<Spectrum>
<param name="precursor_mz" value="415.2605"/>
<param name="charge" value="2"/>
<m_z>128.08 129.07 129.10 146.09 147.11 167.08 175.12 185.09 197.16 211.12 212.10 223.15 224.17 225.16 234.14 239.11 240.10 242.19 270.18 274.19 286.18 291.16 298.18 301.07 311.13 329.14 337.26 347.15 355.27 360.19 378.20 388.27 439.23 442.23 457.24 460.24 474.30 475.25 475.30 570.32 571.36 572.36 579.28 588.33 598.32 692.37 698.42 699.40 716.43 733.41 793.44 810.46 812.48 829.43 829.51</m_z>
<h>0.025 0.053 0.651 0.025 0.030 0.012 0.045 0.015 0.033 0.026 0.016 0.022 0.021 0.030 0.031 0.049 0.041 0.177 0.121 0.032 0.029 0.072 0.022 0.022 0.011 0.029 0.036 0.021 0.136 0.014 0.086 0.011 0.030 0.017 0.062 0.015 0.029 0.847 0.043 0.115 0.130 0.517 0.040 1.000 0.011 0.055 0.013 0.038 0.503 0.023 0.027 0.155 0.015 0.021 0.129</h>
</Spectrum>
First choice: IKLPSGSK
Posterior probability: 99%
Modified residues: none
Formula: C37H68N10O11
Error: -0.5 ppm
Matched intensity: 73%
Bonds covered: 7 of 7
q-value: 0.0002
Order not fixed by the main ion series: none
Identified fragments:
- 147.11: y1 +K
- 234.14: y2 +S
- 291.16: y3 +G
- 378.20: y4 +S
- 475.25: y5 +P
- 588.33: y6 +L
- 716.43: y7 +K
- 242.19: b2 +IK
- 355.27: b3 +L
- 270.18: b5^2+ +PS
- 129.10: y1-18
- 360.19: y4-18
- 457.24: y5-18
- 570.32: y6-18
- 698.42: y7-18
- 699.40: y7-17
- 224.17: b2-18
- 225.16: b2-17
- 337.26: b3-18
- 829.51: precursor
- 167.08: PS-18 internal
- 185.09: PS internal
- 298.18: LPS internal
- 329.14: PSGS internal

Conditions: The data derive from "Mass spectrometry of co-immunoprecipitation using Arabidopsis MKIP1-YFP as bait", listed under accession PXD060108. Sample from Arabidopsis thaliana. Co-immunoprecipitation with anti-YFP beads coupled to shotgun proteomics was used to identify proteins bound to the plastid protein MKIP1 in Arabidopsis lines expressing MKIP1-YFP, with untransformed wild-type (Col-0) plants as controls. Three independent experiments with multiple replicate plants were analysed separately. The sample: strain: Col-0; extract: anti-YFP co-immunoprecipitate. Digestion enzyme: trypsin. Data acquired on Q Exactive. Multiply charged fragments may be listed at their singly charged m/z, since the data were charge-deconvoluted.